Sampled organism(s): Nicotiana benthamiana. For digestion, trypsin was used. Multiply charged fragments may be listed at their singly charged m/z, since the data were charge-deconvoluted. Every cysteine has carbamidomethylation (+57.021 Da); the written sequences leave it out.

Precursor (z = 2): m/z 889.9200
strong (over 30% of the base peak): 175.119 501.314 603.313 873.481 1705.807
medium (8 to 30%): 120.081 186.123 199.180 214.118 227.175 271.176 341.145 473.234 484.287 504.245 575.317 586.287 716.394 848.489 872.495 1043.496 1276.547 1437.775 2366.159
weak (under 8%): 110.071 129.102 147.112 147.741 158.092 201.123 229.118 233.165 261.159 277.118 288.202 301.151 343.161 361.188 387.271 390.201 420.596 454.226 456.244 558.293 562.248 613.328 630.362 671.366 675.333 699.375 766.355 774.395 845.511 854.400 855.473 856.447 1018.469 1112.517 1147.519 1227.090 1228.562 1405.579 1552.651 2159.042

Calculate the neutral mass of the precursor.
Computed: 1777.825 Da. Method: (m/z − 1.00728) × 2.

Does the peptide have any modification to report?
No, nothing to report.

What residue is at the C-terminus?
That is arginine (R).

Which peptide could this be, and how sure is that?
ILFEEEEDVIEEER
Estimated probability: 99%

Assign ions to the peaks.
120.081 = F immonium | 158.092 = y1-NH3 | 175.119 = y1 | 199.180 = a2 | 227.175 = b2 | 390.201 = internal LFE | 562.248 = y4 | 675.333 = y5 | 774.395 = y6 | 1018.469 = y8 | 1147.519 = y9 | 1276.547 = y10 | 1405.579 = y11 | 1552.651 = y12

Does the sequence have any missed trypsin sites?
Missed sites: 0.

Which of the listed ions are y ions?
y1, y4, y5, y6, y8, y9, y10, y11 and y12.

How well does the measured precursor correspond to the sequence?
Referenced to the computed m/z of 889.9202, the error is -0.2 ppm.